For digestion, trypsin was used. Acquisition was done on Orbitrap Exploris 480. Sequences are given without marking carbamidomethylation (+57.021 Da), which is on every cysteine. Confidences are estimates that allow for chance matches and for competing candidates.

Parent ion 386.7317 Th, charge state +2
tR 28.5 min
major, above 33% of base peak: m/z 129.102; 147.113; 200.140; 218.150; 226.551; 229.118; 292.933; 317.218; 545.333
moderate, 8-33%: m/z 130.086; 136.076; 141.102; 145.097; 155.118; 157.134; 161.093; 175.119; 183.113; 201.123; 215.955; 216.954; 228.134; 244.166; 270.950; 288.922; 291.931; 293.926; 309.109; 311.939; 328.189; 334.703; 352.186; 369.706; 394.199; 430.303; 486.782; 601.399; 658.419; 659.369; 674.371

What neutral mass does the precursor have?
A neutral mass of 771.449 Da follows from (m/z − 1.00728) × 2.

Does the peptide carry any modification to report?
None to report.

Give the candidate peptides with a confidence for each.
NLDIVAK (prob. 99%)

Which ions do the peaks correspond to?
129.102 = y(1)-H2O | 130.086 = y(1)-NH3 | 147.113 = y(1) | 200.140 = a(2) | 201.123 = y(2)-NH3 | 218.150 = y(2) | 228.134 = b(2) | 317.218 = y(3) | 328.189 = DIV internal | 430.303 = y(4) | 545.333 = y(5) | 658.419 = y(6)

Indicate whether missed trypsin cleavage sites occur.
No site was missed.